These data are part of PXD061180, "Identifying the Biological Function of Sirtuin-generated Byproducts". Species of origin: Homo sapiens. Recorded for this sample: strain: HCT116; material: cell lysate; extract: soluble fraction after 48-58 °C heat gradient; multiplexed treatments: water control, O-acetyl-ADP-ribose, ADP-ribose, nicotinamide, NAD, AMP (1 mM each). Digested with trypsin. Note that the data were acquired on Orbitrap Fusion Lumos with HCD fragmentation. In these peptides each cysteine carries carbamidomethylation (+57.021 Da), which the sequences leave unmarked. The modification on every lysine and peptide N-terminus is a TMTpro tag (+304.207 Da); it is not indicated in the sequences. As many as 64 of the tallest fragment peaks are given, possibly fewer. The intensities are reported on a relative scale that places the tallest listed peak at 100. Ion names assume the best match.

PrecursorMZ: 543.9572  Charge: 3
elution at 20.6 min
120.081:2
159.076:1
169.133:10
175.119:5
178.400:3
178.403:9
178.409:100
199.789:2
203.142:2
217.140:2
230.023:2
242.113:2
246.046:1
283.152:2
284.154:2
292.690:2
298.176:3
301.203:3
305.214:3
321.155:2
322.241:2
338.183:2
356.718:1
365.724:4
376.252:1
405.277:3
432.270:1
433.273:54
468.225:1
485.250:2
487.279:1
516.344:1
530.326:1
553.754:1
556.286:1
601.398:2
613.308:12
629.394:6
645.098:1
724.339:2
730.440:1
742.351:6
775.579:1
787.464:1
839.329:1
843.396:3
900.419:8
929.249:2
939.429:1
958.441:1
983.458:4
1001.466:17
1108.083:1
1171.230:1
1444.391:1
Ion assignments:
175.119 → y1
338.183 → y2
485.250 → y3
556.286 → y4
613.308 → y5
742.351 → y6
843.396 → y7
900.419 → y8
1001.466 → y9
433.273 → b1
530.326 → b2
629.394 → b3
730.440 → b4
787.464 → b5
321.155 → y2-NH3
468.225 → y3-NH3
724.339 → y6-H2O
983.458 → y9-H2O
405.277 → a1
601.398 → a3
159.076 → int TG
298.176 → int PVT
120.081 → Imm-F
305.214 → cleaved tag
Leading candidate: QPVTGTEGAFYR
Estimated confidence: very strong, 99%
Mods: only the fixed ones; Monoisotopic mass: 1628.8483 Da; Error: +0.9 ppm; Share of listed intensity explained: 46%; Protein match: LIM and cysteine-rich domains protein 1 (LMCD1, Q9NZU5); Protein positions: 142-153; Taxon: Homo sapiens; Order not fixed by the main ion series: none